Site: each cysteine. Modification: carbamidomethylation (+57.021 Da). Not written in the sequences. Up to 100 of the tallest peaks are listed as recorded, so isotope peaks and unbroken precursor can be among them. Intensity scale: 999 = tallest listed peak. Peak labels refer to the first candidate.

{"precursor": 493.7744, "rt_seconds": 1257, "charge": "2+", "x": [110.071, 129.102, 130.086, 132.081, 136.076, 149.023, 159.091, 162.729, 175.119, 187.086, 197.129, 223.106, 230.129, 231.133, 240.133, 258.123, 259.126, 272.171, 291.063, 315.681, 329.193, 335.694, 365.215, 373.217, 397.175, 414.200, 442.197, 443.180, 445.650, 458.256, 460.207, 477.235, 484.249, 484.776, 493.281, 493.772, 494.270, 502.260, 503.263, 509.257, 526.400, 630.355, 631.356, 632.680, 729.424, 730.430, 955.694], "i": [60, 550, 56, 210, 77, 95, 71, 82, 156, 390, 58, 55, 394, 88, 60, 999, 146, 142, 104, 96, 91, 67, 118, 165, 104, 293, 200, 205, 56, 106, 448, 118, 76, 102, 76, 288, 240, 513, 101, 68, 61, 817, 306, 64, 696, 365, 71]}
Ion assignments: 175.119 y(1) +R; 272.171 y(2) +P; 373.217 y(3) +T; 502.260 y(4) +E; 630.355 y(5) +K; 315.681 y(5)^2; 729.424 y(6) +V; 365.215 y(6)^2; 458.256 y(7)^2 +W; 258.123 b(2) +AW; 484.249 y(4)-H2O; 230.129 a(2); 329.193 a(3); 493.772 prec^2; 159.091 imm. W; 231.133 a(2) iso1; 259.126 b(2) iso1; 494.270 prec^2 iso1; 503.263 y(4) iso1; 631.356 y(5) iso1; 730.430 y(6) iso1
Assignment: AWVKETPR
Estimated confidence: near certain, 99%
Molecular formula: C45H71N13O12 | Calculated monoisotopic mass: 985.5345 Da | Error: -0.3 ppm | Intensity explained: 62% | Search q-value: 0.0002 | Protein match: DNA-directed RNA polymerase I subunit RPA1 (POLR1A, O95602) | Neutral mass: 985.534 Da

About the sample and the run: Organism(s): Homo sapiens. The study examines PRMT5, a symmetric arginine dimethyltransferase, and its interacting nuclear and mitochondrial proteins in human cells, and evaluates arginine methylation of these partners. Peptides were produced with trypsin as the protease. MS/MS on Orbitrap Exploris 240, fragmentation by HCD.